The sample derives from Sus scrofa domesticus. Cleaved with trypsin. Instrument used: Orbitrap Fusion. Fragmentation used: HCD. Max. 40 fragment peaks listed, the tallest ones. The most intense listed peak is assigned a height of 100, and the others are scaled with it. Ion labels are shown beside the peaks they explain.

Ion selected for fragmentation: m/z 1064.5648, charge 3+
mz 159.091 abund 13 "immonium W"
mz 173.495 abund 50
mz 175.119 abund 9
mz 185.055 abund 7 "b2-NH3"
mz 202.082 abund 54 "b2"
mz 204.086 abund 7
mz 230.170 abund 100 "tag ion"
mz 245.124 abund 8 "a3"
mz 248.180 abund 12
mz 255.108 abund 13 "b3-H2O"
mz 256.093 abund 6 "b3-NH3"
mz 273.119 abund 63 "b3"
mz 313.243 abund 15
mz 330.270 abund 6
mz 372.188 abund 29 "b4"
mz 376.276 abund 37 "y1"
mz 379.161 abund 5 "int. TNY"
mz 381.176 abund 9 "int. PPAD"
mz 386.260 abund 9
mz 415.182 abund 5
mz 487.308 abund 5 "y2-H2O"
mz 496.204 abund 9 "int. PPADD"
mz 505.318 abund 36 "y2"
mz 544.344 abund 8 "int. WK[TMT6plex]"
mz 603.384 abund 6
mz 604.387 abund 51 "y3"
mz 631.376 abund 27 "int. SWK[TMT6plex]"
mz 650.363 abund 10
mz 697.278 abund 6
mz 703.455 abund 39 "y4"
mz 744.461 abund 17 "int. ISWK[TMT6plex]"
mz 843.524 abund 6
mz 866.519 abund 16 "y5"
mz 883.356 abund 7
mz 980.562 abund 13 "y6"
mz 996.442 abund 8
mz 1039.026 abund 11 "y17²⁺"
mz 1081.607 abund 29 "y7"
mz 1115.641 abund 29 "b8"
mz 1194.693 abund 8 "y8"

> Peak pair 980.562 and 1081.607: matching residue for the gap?
The interval measures 101.045 and matches threonine (T), residue mass 101.048.

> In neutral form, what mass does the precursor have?
The neutral mass is 3190.673 Da, from (m/z − 1.00728) × 3.

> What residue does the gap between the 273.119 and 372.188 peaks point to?
With a residue mass of 99.068, valine (V) matches the gap of 99.069.

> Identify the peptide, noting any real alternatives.
NSAVISWK[TMT6plex]PPADDGGSWITNYVVEK[TMT6plex]
Reliability: confident, 99%

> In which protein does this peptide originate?
Titin (A0A480SN35), residues 25513 to 25537; the same sequence is also encoded elsewhere (other genes: 18).

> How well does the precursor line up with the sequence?
That is an error of +0.7 ppm, since the calculated m/z is 1064.5641.